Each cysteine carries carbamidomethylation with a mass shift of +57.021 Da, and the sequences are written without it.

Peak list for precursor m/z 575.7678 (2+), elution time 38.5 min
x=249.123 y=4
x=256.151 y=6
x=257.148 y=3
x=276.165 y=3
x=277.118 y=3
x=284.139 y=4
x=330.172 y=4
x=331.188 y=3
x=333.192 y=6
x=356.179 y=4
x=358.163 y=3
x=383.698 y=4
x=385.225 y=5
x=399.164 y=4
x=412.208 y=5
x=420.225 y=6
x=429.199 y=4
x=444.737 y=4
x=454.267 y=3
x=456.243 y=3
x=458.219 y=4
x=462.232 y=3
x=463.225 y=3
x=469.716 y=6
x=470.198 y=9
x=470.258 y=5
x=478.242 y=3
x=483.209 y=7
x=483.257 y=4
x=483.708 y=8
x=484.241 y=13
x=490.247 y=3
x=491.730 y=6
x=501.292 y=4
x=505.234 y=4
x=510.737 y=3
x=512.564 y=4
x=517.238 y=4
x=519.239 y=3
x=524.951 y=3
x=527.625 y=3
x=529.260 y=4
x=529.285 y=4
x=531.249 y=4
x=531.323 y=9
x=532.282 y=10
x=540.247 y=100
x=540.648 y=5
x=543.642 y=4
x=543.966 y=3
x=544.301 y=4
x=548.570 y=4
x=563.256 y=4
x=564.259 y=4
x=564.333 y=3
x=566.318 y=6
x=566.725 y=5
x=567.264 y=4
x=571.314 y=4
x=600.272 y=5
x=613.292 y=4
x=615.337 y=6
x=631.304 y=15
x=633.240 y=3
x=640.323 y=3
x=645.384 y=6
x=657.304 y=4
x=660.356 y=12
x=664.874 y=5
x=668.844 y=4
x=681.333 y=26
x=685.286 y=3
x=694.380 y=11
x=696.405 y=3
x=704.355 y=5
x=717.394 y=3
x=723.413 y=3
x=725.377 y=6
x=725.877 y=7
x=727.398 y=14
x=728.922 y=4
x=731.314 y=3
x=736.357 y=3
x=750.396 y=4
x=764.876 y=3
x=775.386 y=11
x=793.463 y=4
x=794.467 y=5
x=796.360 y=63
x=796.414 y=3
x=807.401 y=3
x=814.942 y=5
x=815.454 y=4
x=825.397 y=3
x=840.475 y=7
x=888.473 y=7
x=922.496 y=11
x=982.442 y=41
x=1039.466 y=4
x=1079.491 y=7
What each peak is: 333.19 [y2+], 399.16 [internal PWD], 420.23 [y3+], 470.20 [b4+], 483.21 [y8-NH3++], 483.71 [y8-NH3++ M+1], 491.73 [y8++], 531.25 [y9-H2O++], 540.25 [y9++], 681.33 [y6+], 731.31 [b7+], 796.36 [y7+], 982.44 [y8+], 1079.49 [y9+]
Rank 1: APWDGGFSWK
Conf.: high, 99%
Monoisotopic mass: 1149.5243 Da
Bonds covered: 6 of 9
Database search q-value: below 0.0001
Order not shown by the fragments: G5-F7, W9-K10

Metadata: Taxon: Flavobacterium sp. F52. Experimental condition: strain: DSM2064 (UW101); material: whole cells; medium: minimal A medium with glucose. The proteins were cleaved with trypsin. Note that the instrument was Orbitrap Fusion.